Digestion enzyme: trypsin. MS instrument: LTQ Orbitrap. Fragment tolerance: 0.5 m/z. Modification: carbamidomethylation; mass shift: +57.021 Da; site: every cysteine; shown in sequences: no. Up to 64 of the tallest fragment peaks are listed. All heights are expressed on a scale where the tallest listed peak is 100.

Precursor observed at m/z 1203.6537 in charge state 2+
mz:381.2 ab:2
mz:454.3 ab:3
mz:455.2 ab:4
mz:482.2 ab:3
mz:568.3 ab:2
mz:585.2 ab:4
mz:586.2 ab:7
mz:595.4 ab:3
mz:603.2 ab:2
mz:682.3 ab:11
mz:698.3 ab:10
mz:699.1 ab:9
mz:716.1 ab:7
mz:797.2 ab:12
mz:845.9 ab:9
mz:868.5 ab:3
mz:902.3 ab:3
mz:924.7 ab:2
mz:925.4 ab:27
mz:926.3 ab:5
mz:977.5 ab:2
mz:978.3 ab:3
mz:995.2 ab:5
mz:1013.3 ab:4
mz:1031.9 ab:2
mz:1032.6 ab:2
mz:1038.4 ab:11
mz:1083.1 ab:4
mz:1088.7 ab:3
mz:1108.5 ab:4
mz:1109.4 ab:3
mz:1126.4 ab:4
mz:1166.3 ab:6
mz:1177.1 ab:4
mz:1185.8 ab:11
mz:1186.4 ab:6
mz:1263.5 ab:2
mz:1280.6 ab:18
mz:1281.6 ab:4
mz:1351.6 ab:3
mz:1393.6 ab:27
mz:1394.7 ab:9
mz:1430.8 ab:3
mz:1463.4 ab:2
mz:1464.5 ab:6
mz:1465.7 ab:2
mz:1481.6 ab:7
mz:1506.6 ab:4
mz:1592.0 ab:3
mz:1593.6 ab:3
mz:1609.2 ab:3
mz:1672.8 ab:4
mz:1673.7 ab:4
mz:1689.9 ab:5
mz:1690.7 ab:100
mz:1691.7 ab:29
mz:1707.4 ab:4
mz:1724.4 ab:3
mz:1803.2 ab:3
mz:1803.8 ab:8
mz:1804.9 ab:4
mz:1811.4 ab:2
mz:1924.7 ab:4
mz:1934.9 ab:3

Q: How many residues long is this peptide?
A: The peptide has 22 residues.

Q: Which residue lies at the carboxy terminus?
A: Arginine [R].

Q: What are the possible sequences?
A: QLTEMLPSILNQLGADSLTSLR[+6.0201]
Confidence: 0.99

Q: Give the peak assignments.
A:
y3	381.2
b4-NH3	455.2
y4	482.2
b5-H2O	585.2
b5-NH3	586.2
y5	595.4
b5	603.2
y6	682.3
b6-H2O	698.3
b6	716.1
y7	797.2
y16^2	845.9
y8	868.5
y17^2	902.3
y9	925.4
y9 M+1	926.3
b9-H2O	995.2
b9	1013.3
y19^2	1032.6
y10	1038.4
y20^2	1083.1
b10-H2O	1108.5
b10	1126.4
y11	1166.3
y12-NH3	1263.5
y12	1280.6
y12 M+1	1281.6
b12-NH3	1351.6
y13	1393.6
y13 M+1	1394.7
b13-H2O	1463.4
b13-NH3	1464.5
b13	1481.6
y14	1506.6
y15	1593.6
y16-H2O	1672.8
y16	1690.7
y16 M+1	1691.7
y17	1803.8
y17 M+1	1804.9
b18	1924.7
y18	1934.9

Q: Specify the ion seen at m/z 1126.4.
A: m/z 1126.4: b10, the first 10 residues (QLTEMLPSIL), charge 1+.

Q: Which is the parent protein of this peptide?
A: Transcription factor BTF3 (Btf3, Q64152), residues 140 to 161.

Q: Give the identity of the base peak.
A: You are looking at y16 at m/z 1690.7, which corresponds to the last 16 residues (PSILNQLGADSLTSLR), charge 1+.